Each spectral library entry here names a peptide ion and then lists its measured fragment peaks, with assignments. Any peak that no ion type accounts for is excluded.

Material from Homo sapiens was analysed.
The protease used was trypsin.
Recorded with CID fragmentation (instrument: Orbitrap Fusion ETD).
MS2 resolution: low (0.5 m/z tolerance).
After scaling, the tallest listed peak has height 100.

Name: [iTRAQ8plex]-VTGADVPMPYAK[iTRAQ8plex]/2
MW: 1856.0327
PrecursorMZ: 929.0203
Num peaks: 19
404.3 29 b1
451.3 21 y1
633.5 32 b4
720.4 16 a5
748.4 100 b5
749.5 61 b5+i
764.4 18 y4-H2O
765.5 25 y4-NH3
782.4 41 y4
783.5 27 y4+i
847.5 86 b6
848.5 55 b6+i
920.0 31 parent-H2O^2
1010.6 81 y6
1075.6 37 b8
1076.6 16 b8+i
1109.7 47 y7
1110.7 38 y7+i
1453.8 21 y11
ID confidence: 99%

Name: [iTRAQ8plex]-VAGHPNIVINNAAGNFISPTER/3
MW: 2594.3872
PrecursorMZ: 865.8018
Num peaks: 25
440.8 12 b6^2
497.4 23 b7^2
502.3 53 y4
589.4 100 y5
590.4 31 y5+i
603.4 19 b9^2
660.4 20 b10^2
669.4 34 b4
702.4 38 y6
717.4 22 b11^2
753.4 51 b12^2
788.4 50 b13^2
816.9 18 b14^2
849.5 23 y7
874.0 13 b15^2
947.5 47 b16^2
963.5 14 y8
1004.0 79 b17^2
1020.5 60 y9
1021.6 26 y9+i
1047.6 36 b18^2
1091.5 54 y10
1092.6 37 y10+i
1162.5 15 y11
1390.7 16 y13
ID confidence: 99%

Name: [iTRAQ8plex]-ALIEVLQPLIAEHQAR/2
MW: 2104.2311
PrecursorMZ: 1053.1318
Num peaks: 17
489.4 19 b2
602.5 15 b3
694.4 7 y6-NH3
731.5 22 b4
732.5 9 b4+i
830.6 14 b5
919.5 7 y8-H2O
937.4 6 y8
943.6 19 b6
1034.6 100 y9
1071.6 26 b7
1072.6 15 b7+i
1162.7 10 y10
1275.7 14 y11
1276.6 8 y11+i
1374.8 7 y12
1503.9 12 y13
ID confidence: 90%